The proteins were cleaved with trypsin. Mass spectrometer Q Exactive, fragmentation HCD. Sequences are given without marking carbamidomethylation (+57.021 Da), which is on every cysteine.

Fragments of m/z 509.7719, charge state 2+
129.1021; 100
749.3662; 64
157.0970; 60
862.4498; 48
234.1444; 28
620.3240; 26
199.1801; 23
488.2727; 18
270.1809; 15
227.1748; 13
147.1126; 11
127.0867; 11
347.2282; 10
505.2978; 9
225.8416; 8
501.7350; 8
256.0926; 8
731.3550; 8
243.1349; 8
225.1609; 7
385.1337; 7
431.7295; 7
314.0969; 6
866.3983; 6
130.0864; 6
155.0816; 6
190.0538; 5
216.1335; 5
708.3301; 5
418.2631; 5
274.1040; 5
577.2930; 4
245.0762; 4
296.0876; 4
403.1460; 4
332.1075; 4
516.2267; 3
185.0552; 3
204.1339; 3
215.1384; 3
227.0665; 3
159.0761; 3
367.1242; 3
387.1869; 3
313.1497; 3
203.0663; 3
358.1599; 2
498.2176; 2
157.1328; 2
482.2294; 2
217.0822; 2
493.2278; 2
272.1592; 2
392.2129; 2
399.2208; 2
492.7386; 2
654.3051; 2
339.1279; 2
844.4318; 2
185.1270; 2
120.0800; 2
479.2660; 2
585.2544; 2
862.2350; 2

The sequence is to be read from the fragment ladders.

For precursor m/z 509.7719 and charge 2+: neutral mass 1017.529 Da.

The y ladder begins at 19.018 (water plus a proton) and is read from the C-terminus:
y1 147.1126: +128.0948 = K
y2 234.1444: +87.0318 = S
y3 347.2282: +113.0838 = L/I
y4 418.2631: +71.0349 = A
y5 505.2978: +87.0347 = S
y6 620.3240: +115.0262 = D
y7 749.3662: +129.0422 = E
y8 862.4498: +113.0836 = L/I
Intact peptide (MH+) less the final y ion: 156.09 = a gap that could be R, or G + V

We read the b series from the N-terminus, starting from a proton (1.007):
b 157.0970: +156.0897 = a gap that could be R, or G + V
b 270.1809: +113.0839 = L/I
b 399.2208: +129.0399 = E

Result: [gap 156.0897]LEDSALSK, incomplete where a mass is shown. L is written for L/I.

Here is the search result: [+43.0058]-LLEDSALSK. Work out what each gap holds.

The gap of 156.0897 is [+43.0058]-L, calculated 156.090.
The peptide's calculated mass is 1017.534 Da.

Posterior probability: 0.85
Fragment annotation:
| m/z | ion |
|---|---|
| 129.1021 | a1 |
| 130.0864 | y1-17 |
| 147.1126 | y1 |
| 157.0970 | b1 |
| 157.1328 | int(AL-28) |
| 159.0761 | int(SA) |
| 185.0552 | int(DS-18) |
| 185.1270 | int(AL) |
| 203.0663 | int(DS) |
| 215.1384 | int(LE-28) |
| 216.1335 | y2-18 |
| 217.0822 | int(ED-28) |
| 227.0665 | int(ED-18) |
| 234.1444 | y2 |
| 243.1349 | int(LE) |
| 245.0762 | int(ED) |
| 256.0926 | int(DSA-18) |
| 270.1809 | b2 |
| 272.1592 | int(SAL) |
| 274.1040 | int(DSA) |
| 314.0969 | int(EDS-18) |
| 332.1075 | int(EDS) |
| 347.2282 | y3 |
| 358.1599 | int(LED) |
| 387.1869 | int(DSAL) |
| 399.2208 | b3 |
| 403.1460 | int(EDSA) |
| 418.2631 | y4 |
| 431.7295 | y8^2 |
| 488.2727 | y5-17 |
| 505.2978 | y5 |
| 620.3240 | y6 |
| 654.3051 | b6-18 |
| 731.3550 | y7-18 |
| 749.3662 | y7 |
| 844.4318 | y8-18 |
| 862.4498 | y8 |